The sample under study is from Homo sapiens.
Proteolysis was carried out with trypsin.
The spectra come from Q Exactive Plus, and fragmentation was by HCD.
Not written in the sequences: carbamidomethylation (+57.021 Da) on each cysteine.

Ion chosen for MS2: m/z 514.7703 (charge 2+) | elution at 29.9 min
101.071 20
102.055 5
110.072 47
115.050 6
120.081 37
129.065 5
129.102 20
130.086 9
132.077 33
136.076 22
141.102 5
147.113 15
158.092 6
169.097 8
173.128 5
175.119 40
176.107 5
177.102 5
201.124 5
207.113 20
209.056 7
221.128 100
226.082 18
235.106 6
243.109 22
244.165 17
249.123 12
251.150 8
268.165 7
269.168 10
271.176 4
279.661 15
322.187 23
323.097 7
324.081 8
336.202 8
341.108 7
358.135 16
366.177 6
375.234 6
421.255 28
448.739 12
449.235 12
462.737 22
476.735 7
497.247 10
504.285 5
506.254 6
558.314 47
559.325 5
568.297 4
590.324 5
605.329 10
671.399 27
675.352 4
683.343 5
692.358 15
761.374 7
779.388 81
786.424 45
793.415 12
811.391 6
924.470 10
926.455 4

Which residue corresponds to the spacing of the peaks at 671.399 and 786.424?
Delta = 115.025; match: aspartate (D) (residue mass 115.027).

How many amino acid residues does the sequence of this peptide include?
It has 8 residues.

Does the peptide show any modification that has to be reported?
The answer is no.

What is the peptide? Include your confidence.
NQDIHVFR
Reliability: 90%

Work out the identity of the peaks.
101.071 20 imm(Q)
102.055 5 none
110.072 47 imm(H)
115.050 6 none
120.081 37 imm(F)
129.065 5 none
129.102 20 none
130.086 9 none
132.077 33 none
136.076 22 none
141.102 5 none
147.113 15 none
158.092 6 y1-NH3
169.097 8 none
173.128 5 none
175.119 40 y1
176.107 5 none
177.102 5 none
201.124 5 none
207.113 20 none
209.056 7 none
221.128 100 none
226.082 18 b2-NH3
235.106 6 none
243.109 22 b2
244.165 17 none
249.123 12 none
251.150 8 int(IH)
268.165 7 none
269.168 10 none
271.176 4 none
279.661 15 y4 2+
322.187 23 y2
323.097 7 none
324.081 8 none
336.202 8 y5 2+
341.108 7 b3-NH3
358.135 16 b3
366.177 6 int(DIH)
375.234 6 none
421.255 28 y3
448.739 12 y7-H2O 2+
449.235 12 y7-NH3 2+
462.737 22 none
476.735 7 none
497.247 10 none
504.285 5 none
506.254 6 prec-NH3 2+
558.314 47 y4
559.325 5 none
568.297 4 none
590.324 5 none
605.329 10 none
671.399 27 y5
675.352 4 none
683.343 5 none
692.358 15 none
761.374 7 none
779.388 81 none
786.424 45 y6
793.415 12 none
811.391 6 none
924.470 10 none
926.455 4 none

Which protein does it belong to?
Probable phospholipid-transporting ATPase IIA (ATP9A, O75110), residues 697 to 704.

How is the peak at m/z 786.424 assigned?
It is y6 at m/z 786.424: the last 6 residues (DIHVFR), charge 1+.